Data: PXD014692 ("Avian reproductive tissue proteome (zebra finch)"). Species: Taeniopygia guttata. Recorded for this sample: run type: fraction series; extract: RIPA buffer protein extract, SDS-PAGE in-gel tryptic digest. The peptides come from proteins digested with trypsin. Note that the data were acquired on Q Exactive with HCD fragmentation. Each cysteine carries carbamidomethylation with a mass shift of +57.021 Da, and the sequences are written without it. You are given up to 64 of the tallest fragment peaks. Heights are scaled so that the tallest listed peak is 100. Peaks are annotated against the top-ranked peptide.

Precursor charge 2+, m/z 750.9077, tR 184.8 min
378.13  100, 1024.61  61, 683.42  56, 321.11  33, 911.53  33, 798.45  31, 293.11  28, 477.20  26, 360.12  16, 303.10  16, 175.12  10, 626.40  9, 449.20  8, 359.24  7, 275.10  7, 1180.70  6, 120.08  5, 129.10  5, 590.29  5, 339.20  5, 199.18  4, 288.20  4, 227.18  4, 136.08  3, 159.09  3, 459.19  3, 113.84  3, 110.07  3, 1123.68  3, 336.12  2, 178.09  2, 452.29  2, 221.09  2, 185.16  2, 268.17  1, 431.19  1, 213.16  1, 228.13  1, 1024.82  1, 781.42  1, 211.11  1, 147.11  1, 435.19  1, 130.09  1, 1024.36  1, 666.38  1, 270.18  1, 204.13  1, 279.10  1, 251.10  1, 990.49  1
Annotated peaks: {"378.13": "b3", "1024.61": "y10", "683.42": "y7", "321.11": "b2", "911.53": "y9", "798.45": "y8", "293.11": "a2", "477.20": "b4", "360.12": "b3-H2O", "303.10": "b2-H2O", "175.12": "y1", "626.40": "y6", "449.20": "a4", "359.24": "y3", "1180.70": "y12", "590.29": "b5", "339.20": "int. PGIA", "199.18": "int. LL-CO", "288.20": "y2", "227.18": "int. LL", "136.08": "imm. Y", "459.19": "b4-H2O", "1123.68": "y11", "452.29": "int. PGIAL", "221.09": "int. YG", "185.16": "int. VL-CO", "268.17": "int. PGI", "213.16": "int. VL", "781.42": "y8-NH3", "270.18": "int. GVL"}
Likeliest peptide: (ac)-DYGVLLDGPGIALR
Posterior probability: 0.80
Precursor neutral mass: 1499.801 Da